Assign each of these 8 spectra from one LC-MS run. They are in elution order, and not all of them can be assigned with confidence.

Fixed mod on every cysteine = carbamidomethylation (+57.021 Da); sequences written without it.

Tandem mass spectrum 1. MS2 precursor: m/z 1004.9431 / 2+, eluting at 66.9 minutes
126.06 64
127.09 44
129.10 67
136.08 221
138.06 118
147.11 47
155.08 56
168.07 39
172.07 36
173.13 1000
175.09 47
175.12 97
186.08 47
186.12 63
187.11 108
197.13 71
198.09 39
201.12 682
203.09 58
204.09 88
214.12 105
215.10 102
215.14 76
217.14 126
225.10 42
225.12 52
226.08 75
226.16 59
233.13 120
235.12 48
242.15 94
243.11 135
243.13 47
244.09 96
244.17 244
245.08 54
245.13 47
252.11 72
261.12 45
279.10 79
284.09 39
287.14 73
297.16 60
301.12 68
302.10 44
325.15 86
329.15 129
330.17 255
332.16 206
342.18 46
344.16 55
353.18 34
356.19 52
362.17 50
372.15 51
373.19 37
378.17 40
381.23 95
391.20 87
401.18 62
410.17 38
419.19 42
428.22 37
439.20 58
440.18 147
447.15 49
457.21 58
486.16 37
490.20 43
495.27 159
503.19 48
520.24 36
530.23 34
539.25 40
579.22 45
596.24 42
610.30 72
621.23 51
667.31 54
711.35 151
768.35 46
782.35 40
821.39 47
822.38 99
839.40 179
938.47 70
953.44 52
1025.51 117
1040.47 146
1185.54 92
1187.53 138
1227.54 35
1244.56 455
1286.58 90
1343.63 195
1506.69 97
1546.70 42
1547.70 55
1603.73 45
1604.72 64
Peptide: MAGNEYVGFSNATFQ(+0.98)SER, probability 0.99
PTMs: deamidation on Q15
Matched intensity: 22%
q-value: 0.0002
Neutral mass: 2007.872 Da
Order not shown by the fragments: M1-A2, G3-E5, N11-A12, S16-E17
Assignments: {"136.08": "imm(Y)", "175.09": "a(2)", "175.12": "y(1)", "203.09": "b(2)", "243.11": "int AGN", "301.12": "int GNE", "372.15": "int AGNE", "378.17": "int TFQ(+0.98)", "391.20": "y(3)", "486.16": "b(5)-NH3", "503.19": "b(5)", "520.24": "y(4)", "667.31": "y(5)", "768.35": "y(6)", "953.44": "y(8)", "1040.47": "y(9)", "1187.53": "y(10)", "1227.54": "y(11)-NH3", "1244.56": "y(11)", "1343.63": "y(12)", "1506.69": "y(13)"}

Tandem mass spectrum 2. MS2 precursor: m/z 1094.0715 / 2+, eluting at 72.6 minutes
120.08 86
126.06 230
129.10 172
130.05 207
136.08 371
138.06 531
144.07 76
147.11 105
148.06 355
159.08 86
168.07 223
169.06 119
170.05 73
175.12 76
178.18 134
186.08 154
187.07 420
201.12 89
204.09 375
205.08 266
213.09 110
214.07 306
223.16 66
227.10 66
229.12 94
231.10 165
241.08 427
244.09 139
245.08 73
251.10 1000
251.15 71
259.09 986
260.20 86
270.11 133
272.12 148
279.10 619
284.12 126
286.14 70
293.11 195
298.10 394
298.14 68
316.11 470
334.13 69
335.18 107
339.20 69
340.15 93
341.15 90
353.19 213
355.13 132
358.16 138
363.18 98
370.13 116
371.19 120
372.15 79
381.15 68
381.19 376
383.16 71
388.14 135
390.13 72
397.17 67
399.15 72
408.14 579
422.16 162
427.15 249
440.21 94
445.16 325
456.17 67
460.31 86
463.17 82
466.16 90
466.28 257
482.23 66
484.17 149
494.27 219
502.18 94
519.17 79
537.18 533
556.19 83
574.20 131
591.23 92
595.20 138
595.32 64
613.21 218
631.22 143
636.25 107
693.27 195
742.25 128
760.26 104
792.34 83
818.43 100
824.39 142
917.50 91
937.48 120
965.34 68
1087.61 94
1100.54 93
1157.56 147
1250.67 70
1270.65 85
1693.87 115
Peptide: VGSHITGGDIYGIVN(+0.98)ENSLIK, probability 0.50; or VGSHITGGDIYGIVNEN(+0.98)SLIK, probability 0.35
Neutral mass: 2186.128 Da
Assignments for the leading candidate: {"129.10": "a(2)", "136.08": "imm(Y)", "147.11": "y(1)", "260.20": "y(2)", "353.19": "a(4)", "363.18": "b(4)-H2O", "381.19": "b(4)", "460.31": "y(4)", "466.28": "a(5)", "494.27": "b(5)", "595.32": "b(6)", "818.43": "y(7)", "824.39": "b(9)", "917.50": "y(8)", "937.48": "b(10)", "1087.61": "y(10)", "1100.54": "b(11)", "1157.56": "b(12)", "1250.67": "y(11)", "1270.65": "b(13)", "1693.87": "y(16)"}

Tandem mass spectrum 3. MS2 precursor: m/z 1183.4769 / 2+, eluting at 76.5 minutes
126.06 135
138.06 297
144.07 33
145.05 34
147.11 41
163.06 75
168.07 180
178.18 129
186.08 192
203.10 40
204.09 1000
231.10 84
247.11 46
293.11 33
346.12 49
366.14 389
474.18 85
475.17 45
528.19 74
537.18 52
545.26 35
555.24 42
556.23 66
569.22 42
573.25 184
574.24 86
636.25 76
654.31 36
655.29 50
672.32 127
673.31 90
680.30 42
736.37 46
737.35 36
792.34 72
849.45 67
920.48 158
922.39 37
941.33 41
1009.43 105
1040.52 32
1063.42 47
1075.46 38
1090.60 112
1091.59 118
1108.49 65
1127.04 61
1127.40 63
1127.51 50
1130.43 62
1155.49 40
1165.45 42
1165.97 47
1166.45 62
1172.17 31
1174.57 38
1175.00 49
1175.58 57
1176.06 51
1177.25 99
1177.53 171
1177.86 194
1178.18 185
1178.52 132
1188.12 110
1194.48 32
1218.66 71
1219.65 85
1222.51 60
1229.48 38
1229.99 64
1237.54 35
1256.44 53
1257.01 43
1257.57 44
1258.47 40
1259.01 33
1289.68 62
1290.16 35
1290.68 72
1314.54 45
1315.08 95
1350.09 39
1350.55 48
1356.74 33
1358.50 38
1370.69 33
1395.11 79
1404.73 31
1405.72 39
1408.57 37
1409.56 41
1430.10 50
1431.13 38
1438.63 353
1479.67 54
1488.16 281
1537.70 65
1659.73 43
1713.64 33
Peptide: DEGDYFCELQ(+0.98)VSGANPM(+15.99)SSN(+0.98)K, probability 0.45; or something else, probability 0.55
Neutral mass: 2364.939 Da
Assignments: {"147.11": "y(1)", "680.30": "y(6)", "922.39": "y(9)", "1009.43": "y(10)", "1108.49": "y(11)", "1237.54": "y(12)", "1258.47": "b(10)", "1479.67": "y(14)"}

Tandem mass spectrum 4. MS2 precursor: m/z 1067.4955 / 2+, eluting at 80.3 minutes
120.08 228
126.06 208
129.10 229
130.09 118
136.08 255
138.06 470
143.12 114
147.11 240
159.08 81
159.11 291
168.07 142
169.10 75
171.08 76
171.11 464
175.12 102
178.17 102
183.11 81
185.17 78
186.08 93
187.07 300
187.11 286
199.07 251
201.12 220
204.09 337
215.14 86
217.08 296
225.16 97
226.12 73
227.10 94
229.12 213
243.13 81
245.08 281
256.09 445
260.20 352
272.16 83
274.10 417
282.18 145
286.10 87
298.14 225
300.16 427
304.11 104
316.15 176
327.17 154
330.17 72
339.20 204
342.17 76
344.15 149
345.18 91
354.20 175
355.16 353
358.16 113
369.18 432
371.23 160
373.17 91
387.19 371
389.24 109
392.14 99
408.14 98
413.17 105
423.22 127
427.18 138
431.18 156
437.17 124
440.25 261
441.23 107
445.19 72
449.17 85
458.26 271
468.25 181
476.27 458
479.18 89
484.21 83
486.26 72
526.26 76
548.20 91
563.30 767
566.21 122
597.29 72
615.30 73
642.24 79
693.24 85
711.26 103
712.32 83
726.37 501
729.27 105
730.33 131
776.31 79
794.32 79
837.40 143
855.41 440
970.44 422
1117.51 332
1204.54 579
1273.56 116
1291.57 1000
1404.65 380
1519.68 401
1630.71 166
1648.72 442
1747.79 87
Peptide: LGESVQ(+0.98)DLSSFDEYSSELK, probability 0.99
PTMs: deamidation on Q6
Matched intensity: 77%
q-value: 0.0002
Neutral mass: 2132.976 Da
Order not shown by the fragments: L1-G2
Assignments: {"120.08": "imm(F)", "129.10": "y(1)-H2O", "130.09": "y(1)-NH3", "136.08": "imm(Y)", "143.12": "a(2)", "147.11": "y(1)", "159.08": "int GE-CO", "159.11": "int SV-CO", "169.10": "int SV-H2O", "171.11": "b(2)", "183.11": "int LS-H2O", "187.07": "int GE", "187.11": "int SV", "199.07": "int ES-H2O", "201.12": "int LS", "215.14": "int EL-CO", "217.08": "int ES", "229.12": "int VQ(+0.98)", "243.13": "int EL", "245.08": "int Q(+0.98)D", "256.09": "int GES-H2O", "260.20": "y(2)", "272.16": "a(3)", "274.10": "int GES", "286.10": "int SSE-H2O", "298.14": "int ESV-H2O", "300.16": "b(3)", "304.11": "int SSE", "316.15": "int ESV", "330.17": "int SEL", "344.15": "int VQ(+0.98)D", "358.16": "int Q(+0.98)DL", "369.18": "b(4)-H2O", "371.23": "y(3)-H2O", "373.17": "int GESV", "387.19": "b(4)", "389.24": "y(3)", "392.14": "int FDE", "408.14": "int DEY", "431.18": "int SVQ(+0.98)D", "437.17": "int SSFD", "445.19": "int ESVQ(+0.98)", "458.26": "y(4)-H2O", "468.25": "b(5)-H2O", "476.27": "y(4)", "479.18": "int SFDE", "486.26": "b(5)", "563.30": "y(5)", "597.29": "b(6)-H2O", "615.30": "b(6)", "712.32": "b(7)-H2O", "726.37": "y(6)", "730.33": "b(7)", "837.40": "y(7)-H2O", "855.41": "y(7)", "970.44": "y(8)", "1117.51": "y(9)", "1204.54": "y(10)", "1273.56": "y(11)-H2O", "1291.57": "y(11)", "1404.65": "y(12)", "1519.68": "y(13)", "1630.71": "y(14)-H2O", "1648.72": "y(14)", "1747.79": "y(15)"}

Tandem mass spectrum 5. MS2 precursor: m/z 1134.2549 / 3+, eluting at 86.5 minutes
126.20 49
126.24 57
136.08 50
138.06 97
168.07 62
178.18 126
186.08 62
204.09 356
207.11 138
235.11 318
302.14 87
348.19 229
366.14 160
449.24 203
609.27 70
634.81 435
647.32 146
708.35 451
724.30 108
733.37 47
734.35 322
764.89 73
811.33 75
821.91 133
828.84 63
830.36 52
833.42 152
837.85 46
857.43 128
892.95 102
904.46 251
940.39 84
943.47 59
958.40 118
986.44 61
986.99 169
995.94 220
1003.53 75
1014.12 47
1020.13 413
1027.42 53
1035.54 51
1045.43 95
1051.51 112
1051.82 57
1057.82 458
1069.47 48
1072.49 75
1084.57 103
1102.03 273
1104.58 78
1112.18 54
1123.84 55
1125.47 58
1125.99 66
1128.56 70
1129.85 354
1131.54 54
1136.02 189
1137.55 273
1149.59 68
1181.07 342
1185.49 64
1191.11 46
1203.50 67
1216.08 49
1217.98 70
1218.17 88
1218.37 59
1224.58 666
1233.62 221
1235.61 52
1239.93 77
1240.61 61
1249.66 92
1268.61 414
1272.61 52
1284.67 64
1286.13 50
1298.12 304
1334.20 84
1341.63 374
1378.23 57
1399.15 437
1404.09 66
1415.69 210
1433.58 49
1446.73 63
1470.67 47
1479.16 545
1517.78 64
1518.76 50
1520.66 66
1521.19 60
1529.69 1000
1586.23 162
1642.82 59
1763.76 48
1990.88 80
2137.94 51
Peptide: LKPPFPADVGVFGCPTTVANVETVAVSPTICR(+0.98), probability 0.35; or something else, probability 0.65
Neutral mass: 3399.743 Da
Assignments: {"647.32": "y(5)", "734.35": "y(6)", "833.42": "y(7)", "904.46": "y(8)", "1003.53": "y(9)", "1084.57": "b(21)++", "1104.58": "y(10)", "1191.11": "b(23)-NH3++", "1233.62": "y(11)", "1284.67": "b(25)++", "1334.20": "b(26)++", "1446.73": "y(13)", "1517.78": "y(14)"}

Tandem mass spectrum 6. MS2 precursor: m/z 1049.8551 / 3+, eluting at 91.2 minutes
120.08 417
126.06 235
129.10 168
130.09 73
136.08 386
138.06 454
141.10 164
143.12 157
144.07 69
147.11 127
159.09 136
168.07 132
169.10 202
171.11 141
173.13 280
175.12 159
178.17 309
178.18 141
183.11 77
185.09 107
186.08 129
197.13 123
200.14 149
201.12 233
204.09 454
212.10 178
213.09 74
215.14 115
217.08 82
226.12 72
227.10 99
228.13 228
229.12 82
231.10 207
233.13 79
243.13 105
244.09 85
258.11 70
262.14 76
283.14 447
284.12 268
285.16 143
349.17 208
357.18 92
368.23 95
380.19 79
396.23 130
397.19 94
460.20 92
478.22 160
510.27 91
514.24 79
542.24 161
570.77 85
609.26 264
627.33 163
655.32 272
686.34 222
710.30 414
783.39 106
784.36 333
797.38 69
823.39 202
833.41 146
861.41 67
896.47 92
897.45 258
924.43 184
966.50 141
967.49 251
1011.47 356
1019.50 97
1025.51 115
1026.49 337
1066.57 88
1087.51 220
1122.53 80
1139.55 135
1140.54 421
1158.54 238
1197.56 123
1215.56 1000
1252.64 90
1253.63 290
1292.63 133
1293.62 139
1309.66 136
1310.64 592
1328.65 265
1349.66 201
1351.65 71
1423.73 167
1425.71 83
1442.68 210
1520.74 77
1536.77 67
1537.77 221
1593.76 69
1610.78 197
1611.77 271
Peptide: FQEHLQ(+0.98)LQ(+0.98)NLGINPANIGFSTLTMESDK, probability 0.65; or FQEHLQ(+0.98)LQN(+0.98)LGINPANIGFSTLTMESDK, probability 0.25
Neutral mass: 3146.543 Da
Assignments for the leading candidate: {"120.08": "imm(F)", "129.10": "y(1)-H2O", "130.09": "y(1)-NH3", "141.10": "int PA-CO", "143.12": "int LG-CO", "147.11": "y(1)", "169.10": "int PA", "171.11": "int LG", "197.13": "int TL-H2O", "200.14": "int NL-CO", "212.10": "int NP", "215.14": "int TL", "217.08": "int ES", "228.13": "int NL", "231.10": "y(4)-NH3++", "243.13": "int LQ(+0.98)", "244.09": "int Q(+0.98)N", "258.11": "int QE", "262.14": "y(2)", "283.14": "int NPA", "285.16": "int NLG", "349.17": "y(3)", "357.18": "int LQ(+0.98)N", "380.19": "int EHL", "396.23": "int INPA", "397.19": "int NPAN", "460.20": "y(4)-H2O", "478.22": "y(4)", "514.24": "a(4)", "542.24": "b(4)", "570.77": "b(9)++", "609.26": "y(5)", "627.33": "a(5)", "655.32": "b(5)", "710.30": "y(6)", "784.36": "b(6)", "797.38": "y(15)-NH3++", "823.39": "y(7)", "897.45": "b(7)", "924.43": "y(8)", "1011.47": "y(9)", "1026.49": "b(8)", "1122.53": "b(9)-H2O", "1140.54": "b(9)", "1158.54": "y(10)", "1197.56": "y(11)-H2O", "1215.56": "y(11)", "1253.63": "b(10)", "1292.63": "b(11)-H2O", "1293.62": "b(11)-NH3", "1310.64": "b(11)", "1328.65": "y(12)", "1423.73": "b(12)", "1442.68": "y(13)", "1520.74": "b(13)-NH3", "1537.77": "b(13)", "1593.76": "y(15)-NH3", "1610.78": "y(15)", "1611.77": "y(15) M+1"}

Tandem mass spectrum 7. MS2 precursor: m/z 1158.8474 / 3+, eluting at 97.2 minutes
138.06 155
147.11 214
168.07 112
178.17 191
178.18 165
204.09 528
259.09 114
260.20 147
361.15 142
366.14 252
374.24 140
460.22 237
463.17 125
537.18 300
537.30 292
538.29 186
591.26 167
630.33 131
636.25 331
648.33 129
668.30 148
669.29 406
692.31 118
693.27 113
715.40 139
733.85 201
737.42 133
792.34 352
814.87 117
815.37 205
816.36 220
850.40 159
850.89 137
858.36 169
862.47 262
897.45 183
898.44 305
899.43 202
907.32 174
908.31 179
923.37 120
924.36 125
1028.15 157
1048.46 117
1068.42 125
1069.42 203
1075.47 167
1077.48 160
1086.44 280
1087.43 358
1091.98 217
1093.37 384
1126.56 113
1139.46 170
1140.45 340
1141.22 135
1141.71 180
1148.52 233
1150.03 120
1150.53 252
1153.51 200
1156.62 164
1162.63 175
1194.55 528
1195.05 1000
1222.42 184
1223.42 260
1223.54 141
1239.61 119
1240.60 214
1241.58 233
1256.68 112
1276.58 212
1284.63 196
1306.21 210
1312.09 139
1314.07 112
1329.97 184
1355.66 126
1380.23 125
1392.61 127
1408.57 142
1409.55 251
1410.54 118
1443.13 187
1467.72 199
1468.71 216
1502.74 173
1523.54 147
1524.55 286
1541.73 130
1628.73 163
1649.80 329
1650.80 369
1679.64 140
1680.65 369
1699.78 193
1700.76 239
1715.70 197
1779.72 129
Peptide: SSWVMTCAYAPSGNFVACGGLDNMCSIYNLK at M+1, probability 0.70; or SSWVMTCAYAPSGN(+0.98)FVACGGLDNMCSIYNLK, probability 0.05; or SSWVMTCAYAPSGNFVACGGLDN(+0.98)MCSIYNLK, probability 0.05
Neutral mass: 3473.520 Da (M+1 peak)
Assignments for the leading candidate: {"147.11": "y(1)", "260.20": "y(2)", "361.15": "b(3)", "374.24": "y(3)", "460.22": "b(4)", "537.30": "y(4)", "591.26": "b(5)", "692.31": "b(6)", "737.42": "y(6)", "897.45": "y(7)", "923.37": "b(8)", "1086.44": "b(9)", "1139.46": "b(10)-H2O", "1194.55": "y(22)++", "1195.05": "y(22)++ M+1"}

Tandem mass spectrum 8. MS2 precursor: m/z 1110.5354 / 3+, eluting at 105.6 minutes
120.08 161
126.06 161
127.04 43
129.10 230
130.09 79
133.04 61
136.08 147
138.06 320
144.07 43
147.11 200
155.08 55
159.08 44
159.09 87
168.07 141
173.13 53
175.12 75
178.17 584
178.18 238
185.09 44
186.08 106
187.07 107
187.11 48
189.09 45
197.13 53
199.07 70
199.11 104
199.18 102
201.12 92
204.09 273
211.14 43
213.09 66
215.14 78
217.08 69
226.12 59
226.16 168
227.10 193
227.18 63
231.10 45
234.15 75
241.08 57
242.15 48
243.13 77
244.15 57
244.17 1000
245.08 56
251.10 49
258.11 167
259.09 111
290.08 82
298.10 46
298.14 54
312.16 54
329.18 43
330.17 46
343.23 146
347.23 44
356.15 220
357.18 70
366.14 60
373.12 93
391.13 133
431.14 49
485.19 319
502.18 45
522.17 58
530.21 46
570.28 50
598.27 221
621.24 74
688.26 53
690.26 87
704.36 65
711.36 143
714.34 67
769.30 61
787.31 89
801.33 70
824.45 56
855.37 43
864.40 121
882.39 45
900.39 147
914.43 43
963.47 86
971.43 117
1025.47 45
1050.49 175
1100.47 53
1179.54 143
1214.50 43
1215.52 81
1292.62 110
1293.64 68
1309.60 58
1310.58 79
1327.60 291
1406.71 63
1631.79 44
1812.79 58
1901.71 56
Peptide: GEAVDEGEIAENLPEQEILIQ(+0.98)SVCETMVPK at M+1, probability 0.80; or GEAVDEGEIAENLPEQ(+0.98)EILIQ(+0.98)SVCETMVPK, probability 0.10
Neutral mass: 3328.584 Da (M+1 peak)
Assignments for the leading candidate: {"129.10": "y(1)-H2O", "130.09": "y(1)-NH3", "133.04": "imm(C(cam))", "147.11": "y(1)", "159.08": "a(2)", "187.07": "b(2)", "226.16": "y(2)-H2O", "244.17": "y(2)", "258.11": "b(3)", "312.16": "int IQ(+0.98)S-H2O", "329.18": "a(4)", "330.17": "int IQ(+0.98)S", "343.23": "y(3)", "357.18": "b(4)", "373.12": "int CET-H2O", "391.13": "int CET", "431.14": "int DEGE", "522.17": "int CETM", "704.36": "y(6)", "769.30": "b(8)-H2O", "787.31": "b(8)", "864.40": "y(7)", "882.39": "b(9)-H2O", "900.39": "b(9)", "963.47": "y(8)", "971.43": "b(10)", "1050.49": "y(9)", "1100.47": "b(11)", "1179.54": "y(10)", "1214.50": "b(12)", "1215.52": "b(12) M+1", "1292.62": "y(11)", "1309.60": "b(13)-H2O", "1310.58": "b(13)-NH3", "1327.60": "b(13)"}

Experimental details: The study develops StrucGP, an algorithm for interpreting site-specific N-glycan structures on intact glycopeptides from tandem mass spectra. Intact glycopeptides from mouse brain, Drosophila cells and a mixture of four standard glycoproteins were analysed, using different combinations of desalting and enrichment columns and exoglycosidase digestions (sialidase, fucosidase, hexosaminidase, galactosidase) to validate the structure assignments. Sample conditions: organism: Mus musculus; material: brain; treatment: sialidase. Proteins were digested with trypsin. Data were collected with HCD fragmentation on Orbitrap Fusion Lumos.